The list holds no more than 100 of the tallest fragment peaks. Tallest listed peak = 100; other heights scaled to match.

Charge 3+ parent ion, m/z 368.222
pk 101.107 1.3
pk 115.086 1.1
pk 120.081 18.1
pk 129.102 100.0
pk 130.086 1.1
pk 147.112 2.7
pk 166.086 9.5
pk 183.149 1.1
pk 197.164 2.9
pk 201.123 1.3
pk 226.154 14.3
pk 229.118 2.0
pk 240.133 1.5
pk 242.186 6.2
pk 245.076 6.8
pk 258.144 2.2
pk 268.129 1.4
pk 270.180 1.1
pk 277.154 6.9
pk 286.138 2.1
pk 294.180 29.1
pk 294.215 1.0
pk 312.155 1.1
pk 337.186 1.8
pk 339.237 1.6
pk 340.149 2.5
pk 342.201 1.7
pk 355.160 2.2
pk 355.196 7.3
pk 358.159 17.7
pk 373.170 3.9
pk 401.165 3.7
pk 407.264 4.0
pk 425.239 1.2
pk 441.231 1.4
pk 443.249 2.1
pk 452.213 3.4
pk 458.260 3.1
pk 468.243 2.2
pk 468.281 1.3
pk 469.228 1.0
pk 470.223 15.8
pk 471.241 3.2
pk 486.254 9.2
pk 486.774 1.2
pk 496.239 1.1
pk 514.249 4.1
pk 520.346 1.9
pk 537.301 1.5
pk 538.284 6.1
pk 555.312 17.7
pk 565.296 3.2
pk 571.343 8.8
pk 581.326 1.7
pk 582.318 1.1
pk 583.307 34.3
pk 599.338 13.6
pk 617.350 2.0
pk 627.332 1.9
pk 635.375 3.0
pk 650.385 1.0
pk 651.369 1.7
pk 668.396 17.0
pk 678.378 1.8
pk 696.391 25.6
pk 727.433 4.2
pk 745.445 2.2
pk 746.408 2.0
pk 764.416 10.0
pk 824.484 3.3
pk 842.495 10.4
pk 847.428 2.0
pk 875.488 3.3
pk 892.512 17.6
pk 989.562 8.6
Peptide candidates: {"LPKEDLIKF": "99%"}
Elemental formula: C53H87N11O14
Monoisotopic mass: 1101.6434 Da
Backbone bonds with an ion: 8 of 8
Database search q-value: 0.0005
Protein: GRIP and coiled-coil domain-containing protein 2 (GCC2, Q8IWJ2)
Position in protein: 25-33
Neutral mass: 1101.644 Da
Fragment matches: imm. K (101.11); imm. F (120.08); y1 (166.09); a2 (183.15); y2-NH3 (277.15); y2 (294.18); PKE-H2O internal (337.19); b3 (339.24); EDL-H2O internal (340.15); DLI internal (342.20); KED-H2O internal (355.16); PKE internal (355.20); EDL internal (358.16); KED internal (373.17); y3 (407.26); b4 (468.28); PKED internal (470.22); EDLI internal (471.24); KEDL internal (486.25); y8-NH3²⁺ (486.77); y4 (520.35); a5 (555.31); b5-H2O (565.30); b5 (583.31); y5 (635.38); a6 (668.40); b6-H2O (678.38); b6 (696.39); y6-H2O (746.41); y6 (764.42); y7-NH3 (875.49); y7 (892.51); y8 (989.56)

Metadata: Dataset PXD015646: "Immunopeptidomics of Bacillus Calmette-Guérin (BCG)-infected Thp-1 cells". Conditions of this sample: organism: Homo sapiens infected with Mycobacterium bovis BCG; strain: THP-1; material: macrophage-like cells (PMA-differentiated); treatment: infection with BCG-GFP; extract: HLA class I-bound peptides (W6/32 immunoprecipitation); fraction: pooled even HPLC fractions. The peptides under study were measured in the absence of a protease digestion step. The mass spectrometer was Orbitrap Fusion Lumos.